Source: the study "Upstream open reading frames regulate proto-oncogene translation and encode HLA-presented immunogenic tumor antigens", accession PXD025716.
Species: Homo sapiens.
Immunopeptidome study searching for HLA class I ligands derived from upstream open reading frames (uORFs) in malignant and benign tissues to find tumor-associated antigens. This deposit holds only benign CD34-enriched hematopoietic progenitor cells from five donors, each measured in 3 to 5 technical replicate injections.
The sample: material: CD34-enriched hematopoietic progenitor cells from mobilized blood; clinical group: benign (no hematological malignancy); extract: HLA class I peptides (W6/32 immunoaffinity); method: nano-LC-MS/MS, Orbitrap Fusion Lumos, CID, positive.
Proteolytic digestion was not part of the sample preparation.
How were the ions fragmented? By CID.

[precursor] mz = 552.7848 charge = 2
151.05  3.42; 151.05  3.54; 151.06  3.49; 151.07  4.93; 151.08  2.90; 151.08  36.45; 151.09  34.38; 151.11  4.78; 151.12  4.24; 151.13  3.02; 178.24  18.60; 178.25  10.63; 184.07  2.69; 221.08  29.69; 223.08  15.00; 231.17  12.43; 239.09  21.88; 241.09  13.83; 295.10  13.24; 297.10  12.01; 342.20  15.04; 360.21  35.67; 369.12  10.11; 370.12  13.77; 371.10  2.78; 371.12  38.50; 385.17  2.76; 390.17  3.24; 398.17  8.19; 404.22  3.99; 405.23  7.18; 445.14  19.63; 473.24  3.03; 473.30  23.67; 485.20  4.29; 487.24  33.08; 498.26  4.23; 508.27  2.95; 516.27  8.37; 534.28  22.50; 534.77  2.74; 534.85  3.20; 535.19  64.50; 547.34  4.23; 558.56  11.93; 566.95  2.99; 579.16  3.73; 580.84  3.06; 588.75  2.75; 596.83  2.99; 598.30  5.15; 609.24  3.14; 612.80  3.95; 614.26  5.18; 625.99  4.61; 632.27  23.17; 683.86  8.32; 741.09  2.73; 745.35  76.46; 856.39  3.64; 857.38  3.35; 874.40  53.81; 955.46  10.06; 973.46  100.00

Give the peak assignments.
231.17,y2+
342.20,y3-H2O+
360.21,y3+
398.17,b3+
473.30,y4+
485.20,b4+
614.26,b5-H2O+
632.27,b5+
745.35,b6+
856.39,b7-H2O+
874.40,b7+
955.46,b8-H2O+
973.46,b8+

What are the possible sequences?
YYASFLEVL
How sure: almost certain